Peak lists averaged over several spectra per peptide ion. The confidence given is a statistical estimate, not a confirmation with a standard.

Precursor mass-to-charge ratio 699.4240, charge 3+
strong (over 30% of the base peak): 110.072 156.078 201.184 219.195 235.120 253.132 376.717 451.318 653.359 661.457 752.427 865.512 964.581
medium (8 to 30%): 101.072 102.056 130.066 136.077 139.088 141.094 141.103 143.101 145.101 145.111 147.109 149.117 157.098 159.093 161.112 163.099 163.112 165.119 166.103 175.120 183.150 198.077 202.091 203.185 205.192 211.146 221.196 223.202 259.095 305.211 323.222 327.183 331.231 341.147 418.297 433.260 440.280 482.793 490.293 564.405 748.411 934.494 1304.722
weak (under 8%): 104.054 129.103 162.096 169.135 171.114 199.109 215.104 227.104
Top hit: [+304.2054]-GQYVLVVDGSIPLK[+304.2054], 99%
Modified residues: an iTRAQ 8-plex tag on the N-terminus and an iTRAQ 8-plex tag on K14
Molecular formula: C83[13C]14H162N22[15N]2O26
Monoisotopic mass: 2095.2503 Da
Explained intensity: 36%
Bonds covered: 8 of 13
Protein: Hydrogenase-2 small chain (hybO, P69741)
Organism: Escherichia coli
What each peak is: imm Q = 101.072, imm Y = 136.077, cleaved tag = 305.211, y3^2+ = 331.231, y1 = 451.318, b2 = 490.293, y2 = 564.405, b3 = 653.359, y3 = 661.457, b4 = 752.427, b5 = 865.512, b6 = 964.581, b10-18 = 1304.722

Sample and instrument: Sample species: Escherichia coli. These are HCD spectra.